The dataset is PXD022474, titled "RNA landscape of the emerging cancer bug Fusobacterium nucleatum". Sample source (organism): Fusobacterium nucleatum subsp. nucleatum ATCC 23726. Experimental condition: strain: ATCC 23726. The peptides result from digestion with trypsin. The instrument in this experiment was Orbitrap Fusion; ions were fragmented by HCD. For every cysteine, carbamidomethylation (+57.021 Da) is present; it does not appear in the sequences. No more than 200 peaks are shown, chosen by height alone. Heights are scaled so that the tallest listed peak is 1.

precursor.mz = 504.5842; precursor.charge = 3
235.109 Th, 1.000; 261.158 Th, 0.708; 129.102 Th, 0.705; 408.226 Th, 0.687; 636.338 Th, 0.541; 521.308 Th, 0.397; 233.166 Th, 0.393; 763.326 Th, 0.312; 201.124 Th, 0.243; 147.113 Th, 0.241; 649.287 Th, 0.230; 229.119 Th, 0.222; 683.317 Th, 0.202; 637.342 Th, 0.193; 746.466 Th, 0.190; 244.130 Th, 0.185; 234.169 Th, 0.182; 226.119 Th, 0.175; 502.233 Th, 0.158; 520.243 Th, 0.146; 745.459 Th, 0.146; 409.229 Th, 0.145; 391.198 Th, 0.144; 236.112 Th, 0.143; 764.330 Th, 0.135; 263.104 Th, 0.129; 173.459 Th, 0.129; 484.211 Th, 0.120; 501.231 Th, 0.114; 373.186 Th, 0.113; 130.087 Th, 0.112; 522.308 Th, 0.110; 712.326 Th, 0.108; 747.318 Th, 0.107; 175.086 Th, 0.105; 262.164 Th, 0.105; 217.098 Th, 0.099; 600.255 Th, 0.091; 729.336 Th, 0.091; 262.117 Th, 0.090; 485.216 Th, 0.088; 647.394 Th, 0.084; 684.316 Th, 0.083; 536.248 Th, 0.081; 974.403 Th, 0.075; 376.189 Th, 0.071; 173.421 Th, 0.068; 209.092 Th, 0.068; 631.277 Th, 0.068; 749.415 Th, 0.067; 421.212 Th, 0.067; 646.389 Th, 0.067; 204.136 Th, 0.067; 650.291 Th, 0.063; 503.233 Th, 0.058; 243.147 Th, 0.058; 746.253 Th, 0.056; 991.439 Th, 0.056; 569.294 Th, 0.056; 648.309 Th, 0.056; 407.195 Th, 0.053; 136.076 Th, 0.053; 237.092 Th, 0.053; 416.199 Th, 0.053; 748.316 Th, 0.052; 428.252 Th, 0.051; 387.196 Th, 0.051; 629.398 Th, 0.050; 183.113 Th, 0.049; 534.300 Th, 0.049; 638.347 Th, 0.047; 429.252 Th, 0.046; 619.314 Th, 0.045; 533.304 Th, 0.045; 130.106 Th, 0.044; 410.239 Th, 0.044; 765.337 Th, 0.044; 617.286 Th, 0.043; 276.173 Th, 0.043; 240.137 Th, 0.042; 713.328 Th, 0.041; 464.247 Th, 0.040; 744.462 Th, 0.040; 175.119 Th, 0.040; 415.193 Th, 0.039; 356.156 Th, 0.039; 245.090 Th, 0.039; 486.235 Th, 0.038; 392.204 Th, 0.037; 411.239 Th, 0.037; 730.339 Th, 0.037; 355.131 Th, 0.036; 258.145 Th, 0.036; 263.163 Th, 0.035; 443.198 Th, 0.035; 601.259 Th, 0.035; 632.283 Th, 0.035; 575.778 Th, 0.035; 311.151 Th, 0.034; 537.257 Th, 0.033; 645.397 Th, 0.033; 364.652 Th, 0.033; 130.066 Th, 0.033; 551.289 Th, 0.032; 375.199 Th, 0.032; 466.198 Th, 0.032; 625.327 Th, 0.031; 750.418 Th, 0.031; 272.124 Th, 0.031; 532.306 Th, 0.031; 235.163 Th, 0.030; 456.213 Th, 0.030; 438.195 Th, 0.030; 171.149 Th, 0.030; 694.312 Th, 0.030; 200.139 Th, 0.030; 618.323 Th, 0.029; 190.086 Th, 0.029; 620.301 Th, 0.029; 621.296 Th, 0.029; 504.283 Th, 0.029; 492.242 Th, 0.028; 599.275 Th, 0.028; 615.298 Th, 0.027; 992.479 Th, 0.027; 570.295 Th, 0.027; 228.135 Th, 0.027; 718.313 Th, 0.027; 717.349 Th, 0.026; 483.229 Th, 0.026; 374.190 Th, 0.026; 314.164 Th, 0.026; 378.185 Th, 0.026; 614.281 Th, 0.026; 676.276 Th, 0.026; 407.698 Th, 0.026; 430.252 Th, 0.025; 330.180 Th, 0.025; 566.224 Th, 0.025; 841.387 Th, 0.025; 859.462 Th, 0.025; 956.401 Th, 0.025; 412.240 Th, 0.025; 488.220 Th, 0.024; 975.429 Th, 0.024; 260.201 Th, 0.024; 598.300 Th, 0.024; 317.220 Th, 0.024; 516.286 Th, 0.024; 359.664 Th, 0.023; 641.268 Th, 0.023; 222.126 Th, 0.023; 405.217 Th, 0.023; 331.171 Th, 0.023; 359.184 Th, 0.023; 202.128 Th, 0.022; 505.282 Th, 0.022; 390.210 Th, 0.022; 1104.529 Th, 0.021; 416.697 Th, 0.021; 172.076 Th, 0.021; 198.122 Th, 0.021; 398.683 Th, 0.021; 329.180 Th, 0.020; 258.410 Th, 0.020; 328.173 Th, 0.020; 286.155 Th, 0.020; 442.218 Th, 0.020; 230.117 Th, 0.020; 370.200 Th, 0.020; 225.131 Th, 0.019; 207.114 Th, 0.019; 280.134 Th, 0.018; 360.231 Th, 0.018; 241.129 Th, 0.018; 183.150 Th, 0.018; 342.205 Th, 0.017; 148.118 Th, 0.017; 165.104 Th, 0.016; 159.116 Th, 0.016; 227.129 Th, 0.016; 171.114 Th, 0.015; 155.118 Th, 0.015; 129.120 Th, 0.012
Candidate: DFKEENLDIFNK, very strong, 99%
Modified residues: none; Molecular formula: C68H102N16O23; Share of listed intensity explained: 60%; Bond coverage: 10 of 11; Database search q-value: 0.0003; Source protein: Release factor glutamine methyltransferase (prmC, Q8R619); Observed mass: 1510.731 Da
Marked peaks: a2 235.109, y2 261.158, y1-H2O 129.102, y3 408.226, y5 636.338, y4 521.308, b6 763.326, int LD-CO 201.124, y1 147.113, b5 649.287, int LD 229.119, b11^2+ 683.317, y5 isotope 637.342, y2-NH3 244.130, b4-H2O 502.233, b4 520.243, y3 isotope 409.229, b3 391.198, a2 isotope 236.112, b6 isotope 764.330, b2 263.104, int KEEN 501.231, b3-H2O 373.186, y1-NH3 130.087, y4 isotope 522.308, y2 isotope 262.164, int FN 262.117, b8-NH3 974.403, int DIF 376.189, b5-H2O 631.277, y6 749.415, b5 isotope 650.291, b4-H2O isotope 503.233, y2-H2O 243.147, b8 991.439, y5 2nd isotope 638.347, y5-NH3 619.314, b6 2nd isotope 765.337, b10-H2O^2+ 617.286, int FK 276.173, int KE-H2O 240.137, b2-H2O 245.090, b3 isotope 392.204, int KE 258.145, b5-H2O isotope 632.283, y10^2+ 625.327, y6 isotope 750.418, int NL-CO 200.139, y5-H2O 618.323, int NL 228.135, b3-H2O isotope 374.190, int FKE 405.217, int LD-CO isotope 202.128, b9 1104.529, int LDI 342.205